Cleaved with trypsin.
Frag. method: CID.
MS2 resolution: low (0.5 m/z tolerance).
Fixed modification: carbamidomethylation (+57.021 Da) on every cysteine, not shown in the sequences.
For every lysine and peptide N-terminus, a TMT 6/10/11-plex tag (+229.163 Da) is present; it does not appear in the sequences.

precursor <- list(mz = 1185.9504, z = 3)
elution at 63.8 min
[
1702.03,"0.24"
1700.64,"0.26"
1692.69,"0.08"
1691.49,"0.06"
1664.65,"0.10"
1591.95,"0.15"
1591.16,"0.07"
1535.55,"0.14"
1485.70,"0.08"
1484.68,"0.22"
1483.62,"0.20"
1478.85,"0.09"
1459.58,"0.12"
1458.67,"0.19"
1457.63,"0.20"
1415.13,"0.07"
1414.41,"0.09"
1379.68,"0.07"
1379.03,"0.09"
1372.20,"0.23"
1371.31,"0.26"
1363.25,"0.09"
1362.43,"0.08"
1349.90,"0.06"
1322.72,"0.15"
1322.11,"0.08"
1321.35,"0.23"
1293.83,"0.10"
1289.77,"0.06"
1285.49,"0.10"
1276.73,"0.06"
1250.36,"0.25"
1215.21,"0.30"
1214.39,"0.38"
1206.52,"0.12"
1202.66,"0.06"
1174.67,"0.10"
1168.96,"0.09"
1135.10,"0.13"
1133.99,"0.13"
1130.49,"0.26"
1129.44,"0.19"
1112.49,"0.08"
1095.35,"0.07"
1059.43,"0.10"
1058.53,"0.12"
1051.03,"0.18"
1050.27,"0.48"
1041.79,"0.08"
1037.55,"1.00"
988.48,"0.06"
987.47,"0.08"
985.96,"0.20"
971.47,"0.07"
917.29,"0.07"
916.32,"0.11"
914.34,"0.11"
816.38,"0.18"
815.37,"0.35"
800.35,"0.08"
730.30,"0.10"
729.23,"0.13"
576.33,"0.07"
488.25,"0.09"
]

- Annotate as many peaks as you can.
  488.25: b_2 or y_2-NH3
576.33: y_3
729.23: b_4
800.35: b_5
815.37: y_6
816.38: y_6+i
914.34: b_6
916.32: y_7
917.29: y_7+i
971.47: b_7
985.96: b_15²⁺ or y_27³⁺
987.47: y_8
988.48: y_8+i
1037.55: y_17²⁺
1050.27: b_16²⁺
1058.53: y_9
1059.43: y_9+i
1112.49: b_9-NH3
1129.44: b_9
1130.49: y_19²⁺
1133.99: b_18²⁺
1168.96: b_19-NH3²⁺ or b_19-H2O²⁺
1202.66: y_11
1206.52: b_20²⁺
1214.39: y_21²⁺
1285.49: b_22²⁺
1289.77: y_12
1371.31: b_24²⁺
1379.03: y_25²⁺
1414.41: y_26²⁺
1457.63: y_14
1458.67: y_14+i
1483.62: b_13
1484.68: b_13+i

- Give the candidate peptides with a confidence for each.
  EELQANGSAPAADKEEPASGSAATPAAAEK
How sure: 99%

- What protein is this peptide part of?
  Myristoylated alanine-rich C-kinase substrate (Marcks, P26645), residues 56 to 85.

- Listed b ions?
  b4, b5, b6, b7, b9, b13, b16, b18, b20, b22 and b24.

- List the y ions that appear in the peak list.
  y3, y6, y7, y8, y9, y11, y12, y14, y17, y19, y21, y25 and y26.